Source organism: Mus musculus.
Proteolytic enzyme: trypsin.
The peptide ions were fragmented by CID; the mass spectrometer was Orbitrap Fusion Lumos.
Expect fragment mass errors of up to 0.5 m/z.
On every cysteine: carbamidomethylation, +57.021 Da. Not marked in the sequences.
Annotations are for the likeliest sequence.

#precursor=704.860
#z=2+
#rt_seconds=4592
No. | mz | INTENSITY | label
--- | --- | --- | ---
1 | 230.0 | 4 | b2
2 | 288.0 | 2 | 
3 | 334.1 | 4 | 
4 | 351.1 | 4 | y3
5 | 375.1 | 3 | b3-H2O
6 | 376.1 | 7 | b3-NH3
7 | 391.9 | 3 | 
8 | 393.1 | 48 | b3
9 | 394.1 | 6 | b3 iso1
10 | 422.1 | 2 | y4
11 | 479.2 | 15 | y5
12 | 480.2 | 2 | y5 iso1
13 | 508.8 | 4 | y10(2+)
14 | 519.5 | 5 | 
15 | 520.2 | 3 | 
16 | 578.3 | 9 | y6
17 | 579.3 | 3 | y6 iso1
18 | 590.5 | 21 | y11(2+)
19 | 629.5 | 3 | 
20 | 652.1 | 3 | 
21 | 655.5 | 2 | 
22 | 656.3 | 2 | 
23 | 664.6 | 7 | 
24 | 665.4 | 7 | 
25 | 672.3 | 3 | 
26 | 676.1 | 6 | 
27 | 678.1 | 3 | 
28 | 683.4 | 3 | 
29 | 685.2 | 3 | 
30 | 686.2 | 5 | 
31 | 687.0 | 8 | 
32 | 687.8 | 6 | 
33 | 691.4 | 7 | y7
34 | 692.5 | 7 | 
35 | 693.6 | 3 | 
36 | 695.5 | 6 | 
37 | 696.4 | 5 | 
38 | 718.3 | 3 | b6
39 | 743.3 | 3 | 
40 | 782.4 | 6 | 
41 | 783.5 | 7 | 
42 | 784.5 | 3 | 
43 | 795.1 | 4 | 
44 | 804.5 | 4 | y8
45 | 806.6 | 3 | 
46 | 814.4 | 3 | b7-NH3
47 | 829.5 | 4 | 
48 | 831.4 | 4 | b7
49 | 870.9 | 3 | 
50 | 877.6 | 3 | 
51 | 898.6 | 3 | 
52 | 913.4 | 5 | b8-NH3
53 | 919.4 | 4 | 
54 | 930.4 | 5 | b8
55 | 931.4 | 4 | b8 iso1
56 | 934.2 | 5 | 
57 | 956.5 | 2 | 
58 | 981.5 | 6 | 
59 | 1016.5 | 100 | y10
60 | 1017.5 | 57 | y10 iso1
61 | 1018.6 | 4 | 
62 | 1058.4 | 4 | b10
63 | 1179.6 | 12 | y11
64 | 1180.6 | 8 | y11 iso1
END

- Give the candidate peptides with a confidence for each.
  NDYPDLLVGAFGK
Certainty: high

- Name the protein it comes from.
  Integrin alpha-8 (Itga8, A2ARA8), residues 462 to 474.